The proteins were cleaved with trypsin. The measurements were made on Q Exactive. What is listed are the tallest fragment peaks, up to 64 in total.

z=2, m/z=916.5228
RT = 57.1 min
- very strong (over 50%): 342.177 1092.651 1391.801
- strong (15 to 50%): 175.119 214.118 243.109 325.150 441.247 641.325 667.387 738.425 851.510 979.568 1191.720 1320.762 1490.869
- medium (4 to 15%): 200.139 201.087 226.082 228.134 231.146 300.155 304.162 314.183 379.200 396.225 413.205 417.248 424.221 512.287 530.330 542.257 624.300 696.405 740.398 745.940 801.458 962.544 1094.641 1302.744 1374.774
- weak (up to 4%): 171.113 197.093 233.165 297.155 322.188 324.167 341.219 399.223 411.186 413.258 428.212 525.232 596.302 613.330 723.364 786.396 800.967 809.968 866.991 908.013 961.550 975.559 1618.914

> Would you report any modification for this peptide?
No, nothing to report.

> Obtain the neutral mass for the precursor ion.
1831.031 Da, found by subtracting 1.00728 from the m/z and multiplying the difference by 2.

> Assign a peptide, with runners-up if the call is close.
VNQVAEVLQLAHLLER
Assignment confidence: 0.99

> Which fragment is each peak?
175.119 -> y(1) | 304.162 -> y(2) | 417.248 -> y(3) | 530.330 -> y(4) | 667.387 -> y(5) | 738.425 -> y(6) | 851.510 -> y(7) | 979.568 -> y(8) | 1092.651 -> y(9) | 1191.720 -> y(10) | 1320.762 -> y(11) | 1391.801 -> y(12) | 696.405 -> y(12)^2+ | 1490.869 -> y(13) | 745.940 -> y(13)^2+ | 1618.914 -> y(14) | 809.968 -> y(14)^2+ | 866.991 -> y(15)^2+ | 214.118 -> b(2) | 342.177 -> b(3) | 441.247 -> b(4) | 512.287 -> b(5) | 641.325 -> b(6) | 740.398 -> b(7) | 961.550 -> y(8)-H2O | 962.544 -> y(8)-NH3 | 1302.744 -> y(11)-H2O | 1374.774 -> y(12)-NH3 | 800.967 -> y(14)-H2O^2+ | 801.458 -> y(14)-NH3^2+ | 197.093 -> b(2)-NH3 | 324.167 -> b(3)-H2O | 325.150 -> b(3)-NH3 | 424.221 -> b(4)-NH3 | 624.300 -> b(6)-NH3 | 723.364 -> b(7)-NH3 | 314.183 -> a(3) | 613.330 -> a(6) | 908.013 -> precursor-NH3^2+ | 171.113 -> int. VA | 200.139 -> int. QV-CO | 201.087 -> int. AE | 228.134 -> int. QV | 243.109 -> int. NQ | 300.155 -> int. VAE | 322.188 -> int. LAH | 341.219 -> int. VLQ | 399.223 -> int. VAEV | 428.212 -> int. QVAE

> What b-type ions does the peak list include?
b2, b3, b4, b5, b6 and b7.

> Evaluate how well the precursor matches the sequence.
Calculation gives m/z 916.5231, hence an error of -0.3 ppm.

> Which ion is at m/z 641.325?
m/z: 641.325 | Ion: b(6) | Description: the first 6 residues (VNQVAE), charge 1+